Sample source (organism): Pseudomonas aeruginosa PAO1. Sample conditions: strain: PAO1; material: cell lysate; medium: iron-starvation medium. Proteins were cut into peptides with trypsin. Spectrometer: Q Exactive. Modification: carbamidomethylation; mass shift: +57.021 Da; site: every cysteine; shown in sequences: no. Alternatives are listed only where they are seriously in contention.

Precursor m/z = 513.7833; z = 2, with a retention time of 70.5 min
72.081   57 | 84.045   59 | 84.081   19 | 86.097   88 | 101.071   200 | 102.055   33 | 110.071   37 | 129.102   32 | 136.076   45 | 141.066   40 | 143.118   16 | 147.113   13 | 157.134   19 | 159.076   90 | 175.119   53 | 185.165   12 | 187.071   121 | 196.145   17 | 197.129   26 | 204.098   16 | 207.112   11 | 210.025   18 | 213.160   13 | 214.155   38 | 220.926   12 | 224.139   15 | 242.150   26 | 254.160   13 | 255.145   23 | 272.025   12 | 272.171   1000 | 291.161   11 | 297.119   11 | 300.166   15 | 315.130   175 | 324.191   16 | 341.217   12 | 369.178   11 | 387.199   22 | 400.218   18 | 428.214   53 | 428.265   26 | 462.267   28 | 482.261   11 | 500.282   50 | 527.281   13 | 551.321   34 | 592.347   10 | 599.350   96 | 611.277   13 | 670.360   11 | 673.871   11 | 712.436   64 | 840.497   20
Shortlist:
* GEQLVLDPR, 99%
Modifications: none; Elemental formula: C44H75N13O15; Calculated monoisotopic mass: 1025.5506 Da; Intensity explained: 81%; Cleavages seen: 7 of 8; From protein: Aminopeptidase N (pepN, Q9HZC5); Position in protein: 596-604; Organism: Pseudomonas aeruginosa
Peak identities:
- 272.171: y2
- 101.071: Q immonium
- 315.130: b3
- 187.071: b2
- 599.350: y5
- 159.076: a2
- 86.097: L/I immonium
- 712.436: y6
- 84.045: E-H2O immonium
- 72.081: V immonium
- 428.214: b4
- 175.119: y1
- 500.282: y4
- 214.155: int. QL-CO
- 102.055: E immonium
- 242.150: int. QL
- 255.145: y2-NH3
- 387.199: y3
- 840.497: y7
- 400.218: a4
- 254.160: y2-H2O
- 213.160: int. LV
- 527.281: b5
- 341.217: int. QLV
- 185.165: int. LV-CO
- 297.119: b3-H2O